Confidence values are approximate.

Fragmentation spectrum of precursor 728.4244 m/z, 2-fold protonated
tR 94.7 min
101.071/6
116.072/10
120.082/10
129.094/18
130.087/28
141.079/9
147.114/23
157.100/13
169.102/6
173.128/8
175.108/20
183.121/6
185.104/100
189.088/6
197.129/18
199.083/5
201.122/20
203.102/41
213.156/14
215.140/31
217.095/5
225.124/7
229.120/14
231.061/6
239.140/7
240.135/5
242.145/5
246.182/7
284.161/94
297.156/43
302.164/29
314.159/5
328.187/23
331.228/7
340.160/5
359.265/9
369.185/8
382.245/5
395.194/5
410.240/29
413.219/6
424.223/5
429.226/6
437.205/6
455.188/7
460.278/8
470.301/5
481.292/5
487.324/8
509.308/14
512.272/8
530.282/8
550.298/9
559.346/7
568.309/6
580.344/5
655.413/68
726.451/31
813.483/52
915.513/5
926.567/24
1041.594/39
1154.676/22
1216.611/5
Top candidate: TTVLDLSAPAQLVK - confident
Modifications: none
Chemical formula: C65H114N16O21
Theoretical neutral mass: 1454.8344 Da
Precursor error: -0.1 ppm
Matched intensity: 61%
Bonds covered: 11 of 13
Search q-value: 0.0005
Peaks accounted for:
101.071/6 (Q immonium)
116.072/10 (?)
120.082/10 (?)
129.094/18 (?)
130.087/28 (y1-NH3)
141.079/9 (?)
147.114/23 (y1)
157.100/13 (?)
169.102/6 (?)
173.128/8 (int TV-CO)
175.108/20 (a2)
183.121/6 (?)
185.104/100 (?)
189.088/6 (?)
197.129/18 (?)
199.083/5 (?)
201.122/20 (int TV)
203.102/41 (b2)
213.156/14 (?)
215.140/31 (?)
217.095/5 (?)
225.124/7 (?)
229.120/14 (int LD)
231.061/6 (?)
239.140/7 (?)
240.135/5 (int APA)
242.145/5 (?)
246.182/7 (y2)
284.161/94 (b3-H2O)
297.156/43 (int PAQ)
302.164/29 (?)
314.159/5 (?)
328.187/23 (int VLD)
331.228/7 (?)
340.160/5 (?)
359.265/9 (y3)
369.185/8 (?)
382.245/5 (?)
395.194/5 (?)
410.240/29 (int PAQL)
413.219/6 (?)
424.223/5 (?)
429.226/6 (?)
437.205/6 (?)
455.188/7 (?)
460.278/8 (?)
470.301/5 (y4-NH3)
481.292/5 (?)
487.324/8 (y4)
509.308/14 (int PAQLV)
512.272/8 (b5-H2O)
530.282/8 (b5)
550.298/9 (?)
559.346/7 (?)
568.309/6 (?)
580.344/5 (?)
655.413/68 (y6)
726.451/31 (y7)
813.483/52 (y8)
915.513/5 (?)
926.567/24 (y9)
1041.594/39 (y10)
1154.676/22 (y11)
1216.611/5 (?)

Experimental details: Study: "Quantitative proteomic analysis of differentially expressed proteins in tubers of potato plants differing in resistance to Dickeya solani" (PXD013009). The biological material was derived from Solanum tuberosum. Sample conditions: material: tuber tissue. Proteolytic enzyme: trypsin. Data were collected on Q Exactive.